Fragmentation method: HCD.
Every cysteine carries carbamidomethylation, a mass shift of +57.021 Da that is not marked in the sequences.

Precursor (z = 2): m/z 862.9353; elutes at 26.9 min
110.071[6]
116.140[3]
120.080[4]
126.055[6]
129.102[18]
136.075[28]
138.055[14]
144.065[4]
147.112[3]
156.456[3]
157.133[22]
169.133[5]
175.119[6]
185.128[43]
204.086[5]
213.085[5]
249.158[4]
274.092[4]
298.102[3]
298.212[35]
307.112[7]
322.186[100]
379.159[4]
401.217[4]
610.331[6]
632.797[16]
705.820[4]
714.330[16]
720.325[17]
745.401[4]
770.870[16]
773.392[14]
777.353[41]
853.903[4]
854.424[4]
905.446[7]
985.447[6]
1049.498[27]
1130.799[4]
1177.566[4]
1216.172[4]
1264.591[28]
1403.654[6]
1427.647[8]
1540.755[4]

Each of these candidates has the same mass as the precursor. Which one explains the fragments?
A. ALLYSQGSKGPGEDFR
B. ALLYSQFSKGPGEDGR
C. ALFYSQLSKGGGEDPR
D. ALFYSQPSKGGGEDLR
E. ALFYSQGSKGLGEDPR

A, that is, ALLYSQGSKGPGEDFR. How many b and y ions match? 15 for A, 11 for B, 4 for C, 4 for D and 4 for E.

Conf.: confident, 99%
Annotation: Imm-F = 120.080, Imm-Y = 136.075, a2 = 157.133, y1 = 175.119, b2 = 185.128, b3 = 298.212, y2 = 322.186, int(YSQ) = 379.159, y12^2 = 632.797, y13-17^2 = 705.820, y13^2 = 714.330, y6 = 720.325, y14^2 = 770.870, y7 = 777.353, parent-17^2 = 854.424, y8 = 905.446, y10 = 1049.498, y11 = 1177.566, y12 = 1264.591, y13 = 1427.647, y14 = 1540.755